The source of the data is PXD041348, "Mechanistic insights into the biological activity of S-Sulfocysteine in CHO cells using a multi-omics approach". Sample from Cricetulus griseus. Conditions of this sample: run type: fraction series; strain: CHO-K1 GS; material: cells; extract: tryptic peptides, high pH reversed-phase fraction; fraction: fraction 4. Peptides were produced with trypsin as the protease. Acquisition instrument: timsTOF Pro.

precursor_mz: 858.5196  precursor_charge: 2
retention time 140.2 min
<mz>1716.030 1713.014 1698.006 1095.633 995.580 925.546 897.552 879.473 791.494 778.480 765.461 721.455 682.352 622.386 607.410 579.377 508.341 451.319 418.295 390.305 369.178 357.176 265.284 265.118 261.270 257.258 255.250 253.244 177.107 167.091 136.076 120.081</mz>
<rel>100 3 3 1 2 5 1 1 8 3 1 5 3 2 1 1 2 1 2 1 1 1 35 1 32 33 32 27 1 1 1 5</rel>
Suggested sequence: (+304.21)-IGFVGFPSVGK(+304.21), 0.90
Mods: a TMTpro tag on the N-terminus and a TMTpro tag on K11
Calculated monoisotopic mass: 1715.0267 Da
Precursor error: -1.2 ppm
Measured neutral mass: 1715.025 Da
Interpreted peaks:
mz,ion
1716.030,precursor
791.494,y5
120.081,Imm-F
925.546,b6
721.455,b4
778.480,b5
622.386,b3
418.295,b1
508.341,y2
995.580,y7
390.305,a1
897.552,a6
607.410,y3
451.319,y1